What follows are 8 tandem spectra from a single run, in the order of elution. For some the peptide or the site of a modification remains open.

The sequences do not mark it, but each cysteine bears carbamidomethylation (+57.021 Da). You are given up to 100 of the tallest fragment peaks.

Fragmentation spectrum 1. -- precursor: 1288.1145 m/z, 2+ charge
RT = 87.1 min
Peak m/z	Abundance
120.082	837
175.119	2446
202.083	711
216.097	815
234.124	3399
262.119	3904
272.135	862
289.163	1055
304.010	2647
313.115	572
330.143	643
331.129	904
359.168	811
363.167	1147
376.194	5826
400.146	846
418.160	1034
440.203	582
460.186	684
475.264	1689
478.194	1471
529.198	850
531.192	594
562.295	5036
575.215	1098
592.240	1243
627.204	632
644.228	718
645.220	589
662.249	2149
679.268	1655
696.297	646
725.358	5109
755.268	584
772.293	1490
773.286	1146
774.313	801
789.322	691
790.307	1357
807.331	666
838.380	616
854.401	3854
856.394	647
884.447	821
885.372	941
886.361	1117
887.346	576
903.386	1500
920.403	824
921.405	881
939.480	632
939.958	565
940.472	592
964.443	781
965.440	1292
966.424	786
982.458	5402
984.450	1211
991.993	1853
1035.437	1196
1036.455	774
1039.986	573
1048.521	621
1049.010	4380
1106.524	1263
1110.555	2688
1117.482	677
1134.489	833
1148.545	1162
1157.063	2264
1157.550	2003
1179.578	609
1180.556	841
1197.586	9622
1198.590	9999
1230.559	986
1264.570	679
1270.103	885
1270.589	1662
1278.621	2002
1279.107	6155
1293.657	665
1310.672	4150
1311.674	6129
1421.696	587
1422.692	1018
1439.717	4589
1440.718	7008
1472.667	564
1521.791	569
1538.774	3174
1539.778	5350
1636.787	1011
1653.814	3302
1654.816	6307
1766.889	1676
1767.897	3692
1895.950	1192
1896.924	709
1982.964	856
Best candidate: NFTDNSQLDVEISKQEYSVSNR at M+2 99%
Fragment ions:
y10 isotope	1198.59
y10	1197.59
y12 isotope	1440.72
y14 isotope	1654.82
y11 isotope	1311.67
y3	376.19
y8	982.46
y13 isotope	1539.78
y6	725.36
y5	562.30
y12	1439.72
y11	1310.67
b2	262.12
y7	854.40
y15 isotope	1767.90
a2	234.12
y14	1653.81
y13	1538.77
y9	1110.56
y1	175.12
y4	475.26
y15	1766.89
b6	679.27
b8-NH3	903.39
b4	478.19
b7-NH3	790.31
y8-NH3	965.44
b5	592.24
b9	1035.44
b3	363.17
b5-NH3	575.22
y2	289.16
internal-TDNS	418.16
y12-NH3	1422.69
y14-NH3	1636.79
b8 isotope	921.41
y2-NH3	272.14
y10-NH3	1180.56
F immonium	120.08
b8	920.40
internal-SQ	216.10
y3-NH3	359.17
y8-H2O	964.44
internal-NS	202.08
b7-H2O	789.32
b4-H2O	460.19
b10-NH3	1117.48
b7	807.33
internal-NSQ	330.14
y18++	1048.52
y10-H2O	1179.58
y12-H2O	1421.70

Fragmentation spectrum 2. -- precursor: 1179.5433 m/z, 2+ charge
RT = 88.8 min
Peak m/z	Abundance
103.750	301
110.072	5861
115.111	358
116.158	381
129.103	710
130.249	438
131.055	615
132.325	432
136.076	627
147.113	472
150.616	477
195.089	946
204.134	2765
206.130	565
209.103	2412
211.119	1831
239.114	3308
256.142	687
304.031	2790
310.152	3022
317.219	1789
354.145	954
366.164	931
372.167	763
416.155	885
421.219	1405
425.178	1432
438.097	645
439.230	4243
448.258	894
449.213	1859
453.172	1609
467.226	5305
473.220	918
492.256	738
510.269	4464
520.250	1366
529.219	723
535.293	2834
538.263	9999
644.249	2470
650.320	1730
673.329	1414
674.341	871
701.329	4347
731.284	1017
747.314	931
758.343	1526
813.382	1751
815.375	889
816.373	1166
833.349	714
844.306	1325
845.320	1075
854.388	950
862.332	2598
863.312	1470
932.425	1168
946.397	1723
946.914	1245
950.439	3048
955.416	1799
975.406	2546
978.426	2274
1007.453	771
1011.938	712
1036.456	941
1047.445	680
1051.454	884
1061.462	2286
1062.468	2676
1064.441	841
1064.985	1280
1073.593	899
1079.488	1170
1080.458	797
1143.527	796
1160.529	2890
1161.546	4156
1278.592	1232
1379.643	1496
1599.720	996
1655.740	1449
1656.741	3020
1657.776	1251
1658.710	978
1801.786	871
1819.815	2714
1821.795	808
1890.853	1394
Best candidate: LDTHAYGGYTVPMHYDSMIGK at M+2 99%
Fragment ions:
b5	538.26
H immonium	110.07
b4	467.23
a5	510.27
b6	701.33
a4	439.23
internal-TH	239.11
y8	950.44
internal-THA	310.15
y15 isotope	1656.74
b11-H2O	1160.53
y5	535.29
y2	204.13
b10-H2O isotope	1062.47
internal-PMHYD	644.25
internal-HA	209.10
b10-H2O	1061.46
b9	978.43
b4-H2O	449.21
internal-TH-CO	211.12
y3	317.22
y7	813.38
y6	650.32
b7	758.34
y15	1655.74
internal-DTHA	425.18
a6	673.33
b5-H2O	520.25
b10	1079.49
y8-H2O	932.43
b8 isotope	816.37
internal-PMHYDS	731.28
y4	448.26
b8	815.38
internal-HYD	416.16
y16-NH3	1801.79
y9-NH3	1064.44
b16	1821.80
internal-HAY	372.17
y1-H2O	129.10
Y immonium	136.08
y1	147.11

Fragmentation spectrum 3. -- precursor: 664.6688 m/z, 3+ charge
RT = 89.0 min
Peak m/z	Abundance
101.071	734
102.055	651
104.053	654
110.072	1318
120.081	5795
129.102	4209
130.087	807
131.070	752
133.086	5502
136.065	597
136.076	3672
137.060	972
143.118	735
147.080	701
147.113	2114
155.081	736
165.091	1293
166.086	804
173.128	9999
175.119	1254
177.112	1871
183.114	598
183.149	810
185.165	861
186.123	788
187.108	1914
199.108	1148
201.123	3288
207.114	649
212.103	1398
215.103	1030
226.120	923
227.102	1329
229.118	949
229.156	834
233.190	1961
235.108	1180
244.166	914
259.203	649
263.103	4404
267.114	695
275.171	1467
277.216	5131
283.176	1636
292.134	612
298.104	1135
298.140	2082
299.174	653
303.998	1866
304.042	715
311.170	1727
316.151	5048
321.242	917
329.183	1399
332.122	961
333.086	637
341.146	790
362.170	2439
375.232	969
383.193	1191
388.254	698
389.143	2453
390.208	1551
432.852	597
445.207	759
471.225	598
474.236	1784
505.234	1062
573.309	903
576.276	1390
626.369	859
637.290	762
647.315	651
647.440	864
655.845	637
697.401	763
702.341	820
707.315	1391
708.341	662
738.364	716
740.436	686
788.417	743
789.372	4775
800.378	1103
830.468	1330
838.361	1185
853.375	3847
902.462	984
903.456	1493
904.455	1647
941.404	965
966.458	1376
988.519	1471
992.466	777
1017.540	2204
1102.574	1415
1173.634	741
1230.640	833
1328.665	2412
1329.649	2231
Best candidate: SIDVTFPENYQATHLAGK at M+1 99%
Fragment ions:
a2	173.13
F immonium	120.08
b3	316.15
y1-H2O	129.10
Y immonium	136.08
b2	201.12
y12	1328.67
y1	147.11
b3-H2O	298.14
y2-NH3	187.11
y9	988.52
y3	275.17
y10	1102.57
H immonium	110.07
y6	626.37
y1-NH3	130.09
internal-PEN	341.15
y2-H2O	186.12
y7	697.40
Q immonium	101.07
y13++	738.36
y4	388.25
E immonium	102.06
b2-H2O	183.11

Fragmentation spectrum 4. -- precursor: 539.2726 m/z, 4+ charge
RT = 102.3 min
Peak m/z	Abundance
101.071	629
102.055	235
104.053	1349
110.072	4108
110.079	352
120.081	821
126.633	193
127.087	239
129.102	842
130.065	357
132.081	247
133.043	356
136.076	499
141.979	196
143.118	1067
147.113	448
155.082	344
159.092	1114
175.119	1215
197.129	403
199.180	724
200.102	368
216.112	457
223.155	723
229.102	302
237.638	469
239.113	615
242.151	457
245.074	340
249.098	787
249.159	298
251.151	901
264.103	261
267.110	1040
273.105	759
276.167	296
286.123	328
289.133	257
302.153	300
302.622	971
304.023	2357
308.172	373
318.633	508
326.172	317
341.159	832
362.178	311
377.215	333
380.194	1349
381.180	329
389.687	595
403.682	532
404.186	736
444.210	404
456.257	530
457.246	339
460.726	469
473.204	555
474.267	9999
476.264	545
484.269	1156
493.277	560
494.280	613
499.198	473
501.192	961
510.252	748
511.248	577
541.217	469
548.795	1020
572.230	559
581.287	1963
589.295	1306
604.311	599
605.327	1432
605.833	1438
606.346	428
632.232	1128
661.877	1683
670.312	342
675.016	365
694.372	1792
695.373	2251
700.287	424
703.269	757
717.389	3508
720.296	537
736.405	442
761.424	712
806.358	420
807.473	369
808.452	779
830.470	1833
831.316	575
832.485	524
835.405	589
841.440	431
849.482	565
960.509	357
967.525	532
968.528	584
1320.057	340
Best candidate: MPGWCAQLLEHIKDPTTR at M+1 99%
Fragment ions:
y4	474.27
H immonium	110.07
y6	717.39
y7	830.47
y11++	661.88
y10++ isotope	605.83
y10++	605.33
M immonium	104.05
internal-LEH	380.19
y5	589.30
y1	175.12
y8++	484.27
b5	632.23
W immonium	159.09
internal-EH	267.11
y9++	548.80
internal-PGWC	501.19
internal-HI	251.15
internal-PGW	341.16
internal-EH-H2O	249.10
b6	703.27
internal-HI-CO	223.16
y13++	761.42
Q immonium	101.07
internal-EH-CO	239.11
y8 isotope	968.53
internal-LLEH	493.28
internal-PGWCA	572.23
y8	967.53
y4-H2O	456.26
y4++	237.64
internal-QL	242.15
y14++	841.44
internal-PGWCAQ	700.29
internal-AQ	200.10
C(cam) immonium	133.04
internal-PG	155.08
y4-NH3	457.25
y3	377.22
b3	286.12
b2	229.10
y2	276.17
internal-PG-CO	127.09
E immonium	102.06

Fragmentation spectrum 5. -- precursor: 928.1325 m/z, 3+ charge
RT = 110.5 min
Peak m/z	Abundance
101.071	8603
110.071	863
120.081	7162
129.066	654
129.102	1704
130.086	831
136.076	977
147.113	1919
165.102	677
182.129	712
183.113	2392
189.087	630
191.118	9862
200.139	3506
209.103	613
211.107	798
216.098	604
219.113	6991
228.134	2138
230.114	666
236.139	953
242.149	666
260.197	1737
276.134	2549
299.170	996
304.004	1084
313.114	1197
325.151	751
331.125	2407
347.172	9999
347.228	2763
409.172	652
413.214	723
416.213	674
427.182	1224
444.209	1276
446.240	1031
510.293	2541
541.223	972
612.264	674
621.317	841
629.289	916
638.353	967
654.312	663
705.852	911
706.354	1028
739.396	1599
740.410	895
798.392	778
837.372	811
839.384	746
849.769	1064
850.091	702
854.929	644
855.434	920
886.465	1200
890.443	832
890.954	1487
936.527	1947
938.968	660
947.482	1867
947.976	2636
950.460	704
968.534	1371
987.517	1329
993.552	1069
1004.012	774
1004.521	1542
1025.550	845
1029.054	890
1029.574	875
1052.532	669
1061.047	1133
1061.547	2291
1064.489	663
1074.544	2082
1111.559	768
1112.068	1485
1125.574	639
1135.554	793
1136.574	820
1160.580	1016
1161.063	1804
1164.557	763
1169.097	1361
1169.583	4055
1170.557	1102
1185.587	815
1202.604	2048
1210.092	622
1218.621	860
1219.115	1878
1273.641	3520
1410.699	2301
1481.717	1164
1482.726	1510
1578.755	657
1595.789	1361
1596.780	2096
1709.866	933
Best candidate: AFQVNTN[Deamidated]INALNAHAQSTFTQYSLK 25%; else AFQVN[Deamidated]TNINALNAHAQSTFTQYSLK 25%; else AFQVNTNIN[Deamidated]ALNAHAQSTFTQYSLK 25%; else AFQVNTNINALN[Deamidated]AHAQSTFTQYSLK 15%
These differ only in where the modification sits.
Fragment ions (best match):
b3	347.17
a2	191.12
Q immonium	101.07
F immonium	120.08
b2	219.11
b11-H2O	1169.58
y11	1273.64
internal-QV-CO	200.14
y3	347.23
y17++ isotope	947.98
internal-FQ	276.13
y4	510.29
internal-NTN[Deamidated]	331.13
y12	1410.70
y19++	1061.55
internal-QV	228.13
y14 isotope	1596.78
y9	1074.54
y10	1202.60
y1	147.11
y22++ isotope	1219.12
y17++	947.48
y2	260.20
y1-H2O	129.10
y6	739.40
y18++ isotope	1004.52
y13 isotope	1482.73
y20++	1112.07
y14	1595.79
y8	987.52
internal-NTN[Deamidated]I	444.21
y7	886.47
internal-NTN[Deamidated]-H2O	313.11
y13	1481.72
b4	446.24
y12++ isotope	706.35
y21-NH3++	1160.58
internal-INA	299.17
Y immonium	136.08
y5	638.35
y23+++	855.43
y12++	705.85
H immonium	110.07
y22++	1218.62
y5-NH3	621.32
y16++	890.44
y1-NH3	130.09
y10-NH3	1185.59
y14++	798.39
y18++	1004.01
internal-NALN	413.21
y19-H2O++	1052.53
internal-TQ	230.11
y17-NH3++	938.97
y14-NH3	1578.76
b16++	854.93
internal-ST	189.09
internal-AH	209.10
internal-NT	216.10

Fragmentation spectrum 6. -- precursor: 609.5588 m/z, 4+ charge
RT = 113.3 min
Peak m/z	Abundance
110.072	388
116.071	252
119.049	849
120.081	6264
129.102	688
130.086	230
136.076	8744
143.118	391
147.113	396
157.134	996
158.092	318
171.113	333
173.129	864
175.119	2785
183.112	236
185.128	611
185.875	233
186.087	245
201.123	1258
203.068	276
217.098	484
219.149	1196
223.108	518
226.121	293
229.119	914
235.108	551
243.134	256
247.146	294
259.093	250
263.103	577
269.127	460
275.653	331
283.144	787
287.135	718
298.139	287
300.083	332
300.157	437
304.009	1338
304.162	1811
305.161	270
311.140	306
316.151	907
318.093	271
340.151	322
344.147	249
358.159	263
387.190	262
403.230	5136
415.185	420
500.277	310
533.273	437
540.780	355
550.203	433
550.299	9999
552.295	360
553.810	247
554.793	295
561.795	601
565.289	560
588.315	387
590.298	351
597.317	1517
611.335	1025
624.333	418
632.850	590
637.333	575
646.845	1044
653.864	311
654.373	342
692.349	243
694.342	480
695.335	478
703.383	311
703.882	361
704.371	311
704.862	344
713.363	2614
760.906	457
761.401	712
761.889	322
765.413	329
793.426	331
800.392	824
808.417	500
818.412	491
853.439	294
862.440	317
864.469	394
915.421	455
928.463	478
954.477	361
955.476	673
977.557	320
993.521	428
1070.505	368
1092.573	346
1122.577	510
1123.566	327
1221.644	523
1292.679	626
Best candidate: LSDLAHKVEEVALN[Deamidated]DSYFVER 90%
Fragment ions:
y4	550.30
Y immonium	136.08
F immonium	120.08
y3	403.23
y1	175.12
y5	713.36
y2	304.16
b2	201.12
internal-FV-CO	219.15
b12++	646.85
b11++	611.34
internal-LA-CO	157.13
internal-DL	229.12
b3	316.15
a2	173.13
y6	800.39
internal-YF-CO	283.14
y2-NH3	287.14
b14++ isotope	761.40
b12	1292.68
internal-LA	185.13
b10++	561.80
b6	637.33
b11	1221.64
b10	1122.58
b15++	818.41
b14++	760.91
y7	915.42
internal-DLA	300.16
y4-NH3	533.27
internal-ALN[Deamidated]D	415.19
internal-VA-CO	143.12
H immonium	110.07
b13++ isotope	703.88
internal-VA	171.11
internal-N[Deamidated]DS-H2O	300.08
y4++	275.65
internal-VEE-H2O	340.15
y1-NH3	158.09
b13++	703.38
b5	500.28
internal-YF	311.14
internal-FV	247.15
b3-H2O	298.14
internal-SD	203.07
internal-N[Deamidated]DS	318.09
internal-VEE	358.16
internal-SDLA	387.19
internal-EE	259.09
internal-LN[Deamidated]D	344.15
b2-H2O	183.11

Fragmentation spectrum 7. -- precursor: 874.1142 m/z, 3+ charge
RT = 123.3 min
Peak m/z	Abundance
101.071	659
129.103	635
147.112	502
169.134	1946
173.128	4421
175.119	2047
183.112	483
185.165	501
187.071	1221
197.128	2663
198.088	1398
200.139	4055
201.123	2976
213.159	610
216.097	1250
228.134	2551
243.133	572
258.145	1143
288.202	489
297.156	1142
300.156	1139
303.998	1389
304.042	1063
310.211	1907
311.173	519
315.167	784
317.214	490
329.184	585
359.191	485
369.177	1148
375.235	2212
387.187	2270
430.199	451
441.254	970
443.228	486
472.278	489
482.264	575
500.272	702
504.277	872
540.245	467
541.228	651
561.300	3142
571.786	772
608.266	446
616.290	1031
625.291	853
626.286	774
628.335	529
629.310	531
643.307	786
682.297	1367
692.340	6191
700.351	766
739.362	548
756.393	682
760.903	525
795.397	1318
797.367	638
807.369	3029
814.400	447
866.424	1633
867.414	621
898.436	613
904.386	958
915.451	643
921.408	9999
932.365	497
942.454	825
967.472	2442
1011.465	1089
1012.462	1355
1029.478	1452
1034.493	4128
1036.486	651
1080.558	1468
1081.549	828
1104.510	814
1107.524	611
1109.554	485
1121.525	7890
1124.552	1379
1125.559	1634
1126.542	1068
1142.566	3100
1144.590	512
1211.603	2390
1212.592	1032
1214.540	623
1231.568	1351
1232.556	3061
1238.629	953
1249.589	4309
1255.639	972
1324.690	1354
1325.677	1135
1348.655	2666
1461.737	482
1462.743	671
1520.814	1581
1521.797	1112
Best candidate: SLGEIEANTNLLVQSINDM[Oxidation]GESIR at M+1 80%; else SLGEIEANTNLLVQSIN[Deamidated]DM[Oxidation]GESIR 5%
Deamidation and a 13C precursor both add about 1 Da.
Fragment ions (best match):
a2	173.13
y5	561.30
b11	1142.57
b2	201.12
b4	387.19
y3	375.24
y1	175.12
b11-NH3	1125.56
b10	1029.48
b11-H2O	1124.55
b10-NH3	1012.46
b4-H2O	369.18
b3	258.15
internal-VQS-H2O	297.16
internal-LGE	300.16
b10-H2O	1011.47
b12	1255.64
b12-NH3	1238.63
y4	504.28
internal-VQS	315.17
b7	700.35
b5	500.27
Q immonium	101.07
b9	915.45
b8-NH3	797.37
internal-TNL	329.18
b5-H2O	482.26
y13++	739.36
b6	629.31
internal-TNL-H2O	311.17
a5	472.28
y2	288.20
internal-NTNL	443.23
a4	359.19
b2-H2O	183.11
b8	814.40

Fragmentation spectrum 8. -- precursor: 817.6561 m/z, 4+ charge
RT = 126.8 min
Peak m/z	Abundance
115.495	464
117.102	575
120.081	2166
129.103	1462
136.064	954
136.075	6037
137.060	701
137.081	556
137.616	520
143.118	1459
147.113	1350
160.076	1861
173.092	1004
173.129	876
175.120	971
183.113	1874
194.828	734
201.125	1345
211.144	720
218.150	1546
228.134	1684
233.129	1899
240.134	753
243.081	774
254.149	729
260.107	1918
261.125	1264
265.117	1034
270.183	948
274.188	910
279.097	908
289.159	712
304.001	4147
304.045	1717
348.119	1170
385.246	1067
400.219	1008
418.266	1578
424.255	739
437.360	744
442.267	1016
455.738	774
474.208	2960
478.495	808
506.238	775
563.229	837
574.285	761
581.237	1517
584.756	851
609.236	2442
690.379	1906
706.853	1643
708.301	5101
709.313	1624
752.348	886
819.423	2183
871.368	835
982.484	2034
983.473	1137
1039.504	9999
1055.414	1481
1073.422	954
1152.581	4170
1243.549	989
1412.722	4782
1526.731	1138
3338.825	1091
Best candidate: VCSDFVYN[Deamidated]SIGIVTALNPYIGYENSASIAK at M+1 85%
Fragment ions:
y10	1039.50
Y immonium	136.08
b6	708.30
y13	1412.72
y11	1152.58
b5	609.24
y8	819.42
F immonium	120.08
y9	982.48
b2	260.11
y7	690.38
internal-PY-CO	233.13
internal-LN	228.13
y13++	706.85
y4	418.27
y2	218.15
a5	581.24
b9-H2O	1055.41
y1-H2O	129.10
y1	147.11
y2-NH3	201.13
internal-PY	261.13
y14	1526.73
internal-IVTA	385.25
internal-TALN	400.22
internal-TA	173.09
b9	1073.42
internal-GIV	270.18
internal-YN[Deamidated]	279.10
b7	871.37
Y immonium isotope	137.08

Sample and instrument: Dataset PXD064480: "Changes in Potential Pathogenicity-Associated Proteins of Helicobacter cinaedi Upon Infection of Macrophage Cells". The sample originates from Helicobacter cinaedi CCUG 18818 = ATCC BAA-847. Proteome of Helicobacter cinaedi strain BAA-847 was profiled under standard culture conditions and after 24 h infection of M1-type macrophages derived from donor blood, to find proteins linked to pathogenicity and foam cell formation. Recorded for this sample: strain: ATCC BAA-847. Proteins were proteolysed with trypsin. Instrument: Q Exactive HF.